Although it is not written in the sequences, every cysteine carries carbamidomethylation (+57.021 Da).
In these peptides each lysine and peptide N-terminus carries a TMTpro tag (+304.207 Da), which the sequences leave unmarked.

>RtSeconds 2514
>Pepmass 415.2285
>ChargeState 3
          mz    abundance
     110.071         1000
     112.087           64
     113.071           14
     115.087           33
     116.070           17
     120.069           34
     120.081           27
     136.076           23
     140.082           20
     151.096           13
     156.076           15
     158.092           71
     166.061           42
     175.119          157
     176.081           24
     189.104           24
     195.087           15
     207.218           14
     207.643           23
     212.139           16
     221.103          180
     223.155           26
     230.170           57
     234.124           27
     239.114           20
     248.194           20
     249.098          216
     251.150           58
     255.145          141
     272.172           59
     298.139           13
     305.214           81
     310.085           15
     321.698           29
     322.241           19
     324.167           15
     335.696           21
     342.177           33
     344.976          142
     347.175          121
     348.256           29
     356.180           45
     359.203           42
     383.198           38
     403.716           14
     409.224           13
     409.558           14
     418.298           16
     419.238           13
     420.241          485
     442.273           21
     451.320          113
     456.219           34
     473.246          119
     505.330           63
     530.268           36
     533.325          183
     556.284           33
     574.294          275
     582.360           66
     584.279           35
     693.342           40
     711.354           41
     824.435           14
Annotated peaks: immonium H at 110.071 | immonium R-NH3 at 112.087 | y1-NH3 at 158.092 | y1 at 175.119 | internal HT-H2O at 221.103 | internal LH-CO at 223.155 | internal HT at 239.114 | internal LH at 251.150 | y2-NH3 at 255.145 | y2 at 272.172 | intact tag at 305.214 | b3++ at 335.696 | y3-NH3 at 342.177 | y6-H2O++ at 347.175 | y6++ at 356.180 | y3 at 359.203 | y7-H2O++ at 403.716 | precursor-H2O+++ at 409.224 | precursor-H2O+++ M+1 at 409.558 | b1 at 420.241 | y4-NH3 at 456.219 | y4 at 473.246 | a2 at 505.330 | b2 at 533.325 | y5-H2O at 556.284 | y5 at 574.294 | y6-H2O at 693.342 | y6 at 711.354 | y7 at 824.435
First choice: DLHTNSPR (prob. 0.99)
Mods: only the fixed ones
Elemental formula: C46[13C]7H87N15[15N]2O17
Theoretical neutral mass: 1242.6641 Da
Precursor mass error: -0.4 ppm
Explained intensity: 73%
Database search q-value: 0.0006
Organism: Homo sapiens
Measured neutral mass: 1242.664 Da
Order not fixed by the main ion series: none

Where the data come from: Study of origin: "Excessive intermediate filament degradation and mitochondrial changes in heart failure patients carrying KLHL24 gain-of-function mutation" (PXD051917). Material from Homo sapiens was analysed. Protease for the digest: trypsin. The mass spectrometer used was Orbitrap Exploris 480, with HCD as the fragmentation method.